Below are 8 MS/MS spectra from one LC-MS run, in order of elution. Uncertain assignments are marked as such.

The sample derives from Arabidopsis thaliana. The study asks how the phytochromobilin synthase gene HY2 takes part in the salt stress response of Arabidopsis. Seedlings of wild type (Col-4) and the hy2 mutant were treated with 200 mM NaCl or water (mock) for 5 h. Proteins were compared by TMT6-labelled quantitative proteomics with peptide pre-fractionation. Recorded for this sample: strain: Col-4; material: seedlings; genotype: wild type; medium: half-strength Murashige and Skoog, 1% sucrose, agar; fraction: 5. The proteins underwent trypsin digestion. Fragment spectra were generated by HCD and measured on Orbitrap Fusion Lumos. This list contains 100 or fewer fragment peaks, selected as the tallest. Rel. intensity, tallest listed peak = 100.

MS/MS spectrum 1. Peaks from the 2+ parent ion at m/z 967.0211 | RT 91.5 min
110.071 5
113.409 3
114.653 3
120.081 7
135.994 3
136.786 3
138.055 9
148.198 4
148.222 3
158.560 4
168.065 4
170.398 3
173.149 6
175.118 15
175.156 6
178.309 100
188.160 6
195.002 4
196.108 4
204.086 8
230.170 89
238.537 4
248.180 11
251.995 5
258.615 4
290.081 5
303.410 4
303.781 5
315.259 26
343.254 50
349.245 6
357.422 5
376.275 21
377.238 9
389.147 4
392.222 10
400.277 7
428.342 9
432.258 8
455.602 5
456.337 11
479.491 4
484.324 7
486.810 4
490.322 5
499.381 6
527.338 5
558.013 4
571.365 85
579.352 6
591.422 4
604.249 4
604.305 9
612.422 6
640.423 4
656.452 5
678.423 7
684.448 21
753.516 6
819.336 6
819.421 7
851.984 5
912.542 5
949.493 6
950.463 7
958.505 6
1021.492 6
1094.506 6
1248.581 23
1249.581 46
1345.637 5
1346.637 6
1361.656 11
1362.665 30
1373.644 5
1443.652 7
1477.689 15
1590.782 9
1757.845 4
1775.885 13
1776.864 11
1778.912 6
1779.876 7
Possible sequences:
1. (tmt)-LIDIPMSNC(cam)INSGIR isolated at M+1 60%
2. (tmt)-LLDIFC(cam)EILDPEAR 35%
Ions assigned, assuming the first:
175.12,y1
230.17,tag ion
315.26,a1
343.25,b1
428.34,a2
432.26,y4
456.34,b2
571.37,b3
656.45,a4
684.45,b4
819.42,y7
912.54,b6
1248.58,y11
1249.58,y11 iso1
1361.66,y12
1362.67,y12 iso1

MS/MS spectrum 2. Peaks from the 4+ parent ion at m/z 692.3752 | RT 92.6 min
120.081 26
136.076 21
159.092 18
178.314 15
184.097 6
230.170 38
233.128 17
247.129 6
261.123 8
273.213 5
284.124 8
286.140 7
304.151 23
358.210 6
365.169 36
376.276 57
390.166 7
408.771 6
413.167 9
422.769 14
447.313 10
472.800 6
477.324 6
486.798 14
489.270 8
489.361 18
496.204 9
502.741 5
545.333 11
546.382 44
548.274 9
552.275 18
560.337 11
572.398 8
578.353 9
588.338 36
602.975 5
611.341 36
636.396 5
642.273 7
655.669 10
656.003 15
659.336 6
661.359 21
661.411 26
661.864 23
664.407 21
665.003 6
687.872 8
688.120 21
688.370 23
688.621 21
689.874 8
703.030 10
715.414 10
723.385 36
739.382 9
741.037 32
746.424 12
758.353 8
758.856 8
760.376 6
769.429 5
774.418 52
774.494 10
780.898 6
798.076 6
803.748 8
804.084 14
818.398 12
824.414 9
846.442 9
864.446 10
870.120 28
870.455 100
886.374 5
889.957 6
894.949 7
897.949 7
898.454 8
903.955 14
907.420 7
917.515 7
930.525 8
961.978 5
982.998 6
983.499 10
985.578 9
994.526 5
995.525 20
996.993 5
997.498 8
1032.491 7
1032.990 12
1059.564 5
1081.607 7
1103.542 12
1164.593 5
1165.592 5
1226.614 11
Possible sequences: no confident match

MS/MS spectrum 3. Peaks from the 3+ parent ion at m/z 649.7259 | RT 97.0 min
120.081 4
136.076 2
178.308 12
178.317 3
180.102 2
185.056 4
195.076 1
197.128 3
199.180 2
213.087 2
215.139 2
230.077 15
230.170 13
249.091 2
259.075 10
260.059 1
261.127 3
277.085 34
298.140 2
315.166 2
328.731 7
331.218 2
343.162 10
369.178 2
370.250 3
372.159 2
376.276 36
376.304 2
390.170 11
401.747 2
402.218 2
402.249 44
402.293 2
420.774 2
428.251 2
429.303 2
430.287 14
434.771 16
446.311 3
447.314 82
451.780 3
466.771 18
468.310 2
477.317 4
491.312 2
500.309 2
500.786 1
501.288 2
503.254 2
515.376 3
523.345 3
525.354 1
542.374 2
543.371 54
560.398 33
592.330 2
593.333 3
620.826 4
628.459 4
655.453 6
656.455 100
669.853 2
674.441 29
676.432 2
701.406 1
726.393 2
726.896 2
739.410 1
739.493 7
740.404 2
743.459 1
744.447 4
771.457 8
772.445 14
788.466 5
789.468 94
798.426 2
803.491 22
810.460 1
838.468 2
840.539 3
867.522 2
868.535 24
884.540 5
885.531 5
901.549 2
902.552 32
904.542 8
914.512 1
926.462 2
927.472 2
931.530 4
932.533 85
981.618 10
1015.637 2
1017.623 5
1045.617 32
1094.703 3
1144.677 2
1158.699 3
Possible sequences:
1. (tmt)-TVLIM(ox)ELIN(deam)NIAK(tmt) 95%
Share of listed intensity explained: 77%
From protein: ATP synthase subunit beta, chloroplastic (atpB, P19366)
Position in protein: 179-191
Order not fixed by the main ion series: none
Ions assigned:
230.08,int N(deam)N
230.17,tag ion
249.09,int M(ox)E-CO
259.08,int M(ox)E-H2O
261.13,int IM(ox)
277.09,int M(ox)E
331.22,b1
343.16,int IN(deam)N
372.16,int IM(ox)E-H2O
376.28,y1
390.17,int IM(ox)E
402.29,a2
429.30,y2-H2O
430.29,b2
447.31,y2
451.78,y6++
503.25,int LIM(ox)E
515.38,a3
543.37,b3
560.40,y3
628.46,a4
656.46,b4
674.44,y4
739.49,b5-CH4SO
772.45,y5-NH3
789.47,y5
803.49,b5
868.54,b6-CH4SO
885.53,y6-NH3
902.55,y6
904.54,a6
932.53,b6
981.62,b7-CH4SO
1015.64,y7
1017.62,a7
1045.62,b7
1094.70,b8-CH4SO
1144.68,y8
1158.70,b8

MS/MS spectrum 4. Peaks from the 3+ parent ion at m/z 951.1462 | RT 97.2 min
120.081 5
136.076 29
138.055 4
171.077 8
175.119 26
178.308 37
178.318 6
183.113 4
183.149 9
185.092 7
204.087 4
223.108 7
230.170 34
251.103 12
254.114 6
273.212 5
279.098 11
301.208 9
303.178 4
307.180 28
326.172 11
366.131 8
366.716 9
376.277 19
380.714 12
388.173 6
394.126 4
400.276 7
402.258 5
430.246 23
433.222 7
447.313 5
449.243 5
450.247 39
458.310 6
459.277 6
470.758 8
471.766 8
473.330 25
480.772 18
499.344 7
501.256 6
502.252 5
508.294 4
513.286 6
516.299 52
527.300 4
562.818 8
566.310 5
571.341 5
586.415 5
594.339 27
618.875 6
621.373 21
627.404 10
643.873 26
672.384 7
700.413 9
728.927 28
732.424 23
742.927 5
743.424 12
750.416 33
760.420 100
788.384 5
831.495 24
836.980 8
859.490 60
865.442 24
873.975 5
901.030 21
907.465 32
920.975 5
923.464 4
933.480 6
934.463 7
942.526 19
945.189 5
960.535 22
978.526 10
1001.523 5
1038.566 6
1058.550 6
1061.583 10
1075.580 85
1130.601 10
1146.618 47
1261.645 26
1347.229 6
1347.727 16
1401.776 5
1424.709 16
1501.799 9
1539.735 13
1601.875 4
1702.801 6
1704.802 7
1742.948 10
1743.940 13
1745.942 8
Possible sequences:
1. (tmt)-TAGGPFVTTSYDYDAPIDEYGLIR isolated at M+1 99%
Share of listed intensity explained: 54%
Order not fixed by the main ion series: T1-A2, P5-F6, G21-I23
Ions assigned:
120.08,immonium F
136.08,immonium Y
175.12,y1
223.11,int SY-CO
230.17,tag ion
251.10,int SY
279.10,int YD
326.17,int PID
366.13,int SYD
394.13,int DYD
402.26,b2
433.22,y7++
449.24,int FVTT
458.31,y4
459.28,b3
516.30,b4
621.37,y5
732.42,a6
750.42,y6
760.42,b6
831.50,a7
859.49,b7
865.44,y7
942.53,b8-H2O
960.54,b8
978.53,y8
1058.55,y9-NH3
1061.58,b9
1075.58,y9
1130.60,b10-H2O
1146.62,y10
1261.65,y11
1424.71,y12
1539.74,y13
1702.80,y14
1704.80,b14

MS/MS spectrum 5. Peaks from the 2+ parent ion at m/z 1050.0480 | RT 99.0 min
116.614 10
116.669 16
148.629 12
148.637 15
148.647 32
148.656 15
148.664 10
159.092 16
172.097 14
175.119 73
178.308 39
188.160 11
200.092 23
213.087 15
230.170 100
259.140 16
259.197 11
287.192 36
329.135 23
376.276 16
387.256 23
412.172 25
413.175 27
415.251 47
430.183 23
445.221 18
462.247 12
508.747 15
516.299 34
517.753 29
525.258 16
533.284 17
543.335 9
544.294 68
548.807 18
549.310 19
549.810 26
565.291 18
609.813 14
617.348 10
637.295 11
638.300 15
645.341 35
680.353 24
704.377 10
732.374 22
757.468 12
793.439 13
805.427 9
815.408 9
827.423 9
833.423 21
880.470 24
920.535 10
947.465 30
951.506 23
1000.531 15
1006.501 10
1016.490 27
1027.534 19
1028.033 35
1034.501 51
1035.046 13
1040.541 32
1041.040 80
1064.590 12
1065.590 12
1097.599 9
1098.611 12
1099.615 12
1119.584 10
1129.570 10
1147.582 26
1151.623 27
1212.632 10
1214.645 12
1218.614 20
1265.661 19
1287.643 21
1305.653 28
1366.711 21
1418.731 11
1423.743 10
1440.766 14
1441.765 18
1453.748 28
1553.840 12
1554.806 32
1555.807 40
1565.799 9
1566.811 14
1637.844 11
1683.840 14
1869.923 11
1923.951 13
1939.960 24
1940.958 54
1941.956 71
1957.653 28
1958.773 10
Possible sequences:
1. (tmt)-GQETSTNSIASIFAWTR isolated at M+1 99%
Share of listed intensity explained: 57%
Order not fixed by the main ion series: W15-T16
Ions assigned:
159.09,immonium W
175.12,y1
230.17,tag ion
259.14,y2-NH3
259.20,a1
287.19,b1
387.26,a2
415.25,b2
445.22,y3-NH3
462.25,y3
516.30,a3
533.28,y4
544.29,b3
617.35,a4
645.34,b4
680.35,y5
704.38,a5
732.37,b5
793.44,y6
805.43,a6
815.41,b6-H2O
833.42,b6
880.47,y7
947.47,b7
951.51,y8
1006.50,a8
1016.49,b8-H2O
1034.50,b8
1040.54,p-H2O++
1041.04,p-NH3++
1064.59,y9
1065.59,y9 iso1
1119.58,a9
1129.57,b9-H2O
1147.58,b9
1151.62,y10
1218.61,b10
1265.66,y11
1287.64,b11-H2O
1305.65,b11
1366.71,y12
1418.73,b12
1453.75,y13
1554.81,y14
1555.81,y14 iso1
1565.80,b13
1566.81,b13 iso1
1683.84,y15

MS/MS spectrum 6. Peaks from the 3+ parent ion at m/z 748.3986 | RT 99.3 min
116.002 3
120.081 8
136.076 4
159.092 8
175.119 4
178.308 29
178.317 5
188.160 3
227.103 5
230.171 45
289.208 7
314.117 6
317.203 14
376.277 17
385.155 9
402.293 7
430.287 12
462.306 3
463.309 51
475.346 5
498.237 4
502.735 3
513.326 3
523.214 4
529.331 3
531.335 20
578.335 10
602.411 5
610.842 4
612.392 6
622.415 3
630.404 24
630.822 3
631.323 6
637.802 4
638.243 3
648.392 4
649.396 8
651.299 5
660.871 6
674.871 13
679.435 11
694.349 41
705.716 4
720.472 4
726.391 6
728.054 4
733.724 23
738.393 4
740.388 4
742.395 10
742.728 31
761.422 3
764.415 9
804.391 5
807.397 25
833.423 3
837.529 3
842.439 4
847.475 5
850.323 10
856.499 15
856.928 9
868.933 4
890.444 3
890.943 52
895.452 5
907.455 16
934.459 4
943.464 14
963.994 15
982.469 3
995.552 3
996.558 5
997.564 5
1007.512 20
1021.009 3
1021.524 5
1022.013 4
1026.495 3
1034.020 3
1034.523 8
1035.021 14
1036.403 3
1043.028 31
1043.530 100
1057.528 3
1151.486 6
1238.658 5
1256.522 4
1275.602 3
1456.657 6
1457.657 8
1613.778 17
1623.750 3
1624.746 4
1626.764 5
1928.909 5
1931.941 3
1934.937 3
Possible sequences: no confident match

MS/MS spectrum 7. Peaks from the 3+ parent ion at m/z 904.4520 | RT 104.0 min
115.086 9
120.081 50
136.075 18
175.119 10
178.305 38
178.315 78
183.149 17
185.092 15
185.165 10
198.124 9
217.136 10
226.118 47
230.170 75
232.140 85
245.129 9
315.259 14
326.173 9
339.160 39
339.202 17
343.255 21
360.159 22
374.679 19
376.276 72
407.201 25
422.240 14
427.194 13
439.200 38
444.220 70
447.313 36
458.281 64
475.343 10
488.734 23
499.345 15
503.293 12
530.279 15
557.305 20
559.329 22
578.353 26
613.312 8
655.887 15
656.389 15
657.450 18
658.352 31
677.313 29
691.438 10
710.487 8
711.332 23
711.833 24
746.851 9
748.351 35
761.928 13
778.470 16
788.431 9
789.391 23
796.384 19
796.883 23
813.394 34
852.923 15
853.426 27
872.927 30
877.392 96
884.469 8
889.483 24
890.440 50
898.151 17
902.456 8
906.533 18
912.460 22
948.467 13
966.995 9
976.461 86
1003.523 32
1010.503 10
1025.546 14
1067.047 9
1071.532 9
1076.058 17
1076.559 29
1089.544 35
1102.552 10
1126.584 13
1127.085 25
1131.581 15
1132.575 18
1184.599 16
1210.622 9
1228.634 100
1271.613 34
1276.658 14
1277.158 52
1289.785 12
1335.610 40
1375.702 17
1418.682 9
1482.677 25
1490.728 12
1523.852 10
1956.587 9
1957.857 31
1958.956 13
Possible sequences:
1. (tmt)-GNEM(ox)AEVLMDFPQLTMTLPDGR isolated at M+1 90%
Share of listed intensity explained: 47%
Order not fixed by the main ion series: G1-E3, P19-D20
Ions assigned:
120.08,immonium F
175.12,y1
230.17,tag ion
232.14,y2
326.17,int LPD
339.20,int PQL
360.16,int LMD
427.19,y4-NH3
444.22,y4
530.28,b3
557.31,y5
613.31,b4-CH4SO
658.35,y6
677.31,b4
748.35,b5
789.39,y7
813.39,b6-CH4SO
877.39,b6
890.44,y8
912.46,b7-CH4SO
948.47,a7
976.46,b7
1003.52,y9
1025.55,b8-CH4SO
1071.53,b8-H2O
1089.54,b8
1131.58,y10
1132.58,y10 iso1
1210.62,y11-H2O
1228.63,y11
1271.61,b10-CH4SO
1335.61,b10
1375.70,y12
1418.68,b11-CH4SO
1482.68,b11
1490.73,y13

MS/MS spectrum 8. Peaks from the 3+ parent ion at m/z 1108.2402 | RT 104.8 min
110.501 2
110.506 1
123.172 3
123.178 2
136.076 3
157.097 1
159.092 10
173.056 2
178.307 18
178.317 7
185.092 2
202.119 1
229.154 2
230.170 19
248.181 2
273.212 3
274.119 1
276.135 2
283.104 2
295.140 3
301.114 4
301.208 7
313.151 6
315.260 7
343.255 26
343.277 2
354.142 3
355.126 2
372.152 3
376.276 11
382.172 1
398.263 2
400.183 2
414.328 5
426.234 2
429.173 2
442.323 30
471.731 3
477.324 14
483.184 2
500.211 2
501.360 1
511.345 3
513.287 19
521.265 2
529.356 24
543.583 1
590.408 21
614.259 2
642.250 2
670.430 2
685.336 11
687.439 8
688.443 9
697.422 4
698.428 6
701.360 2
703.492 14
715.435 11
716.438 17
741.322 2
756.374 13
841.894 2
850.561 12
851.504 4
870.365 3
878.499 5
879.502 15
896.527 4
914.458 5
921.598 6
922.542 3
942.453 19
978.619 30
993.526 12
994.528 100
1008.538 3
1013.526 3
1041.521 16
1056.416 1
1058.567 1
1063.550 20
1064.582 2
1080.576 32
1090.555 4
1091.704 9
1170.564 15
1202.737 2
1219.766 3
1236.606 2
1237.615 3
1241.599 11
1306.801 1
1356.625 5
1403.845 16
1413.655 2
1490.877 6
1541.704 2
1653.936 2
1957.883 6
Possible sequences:
1. (tmt)-APN(deam)GDAWVEANGQQYSPSQIGAFILTK(tmt) isolated at M+1 90%
Share of listed intensity explained: 41%
Order not fixed by the main ion series: G4-D5, N11-Q14
Ions assigned:
136.08,immonium Y
159.09,immonium W
230.17,tag ion
273.21,a1
276.14,int GAF
295.14,int PSQ-H2O
301.21,b1
313.15,int PSQ
372.15,int EANG
376.28,y1
398.26,b2
400.18,int SPSQ
426.23,int PSQI
477.32,y2
513.29,b3
590.41,y3
642.25,int PN(deam)GDAW
685.34,b5
703.49,y4
756.37,b6
850.56,y5
914.46,a7
921.60,y6
942.45,b7
978.62,y7
1013.53,a8
1041.52,b8
1091.70,y8
1170.56,b9
1202.74,y9-NH3
1219.77,y9
1241.60,b10
1306.80,y10
1403.85,y11
1490.88,y12
1653.94,y13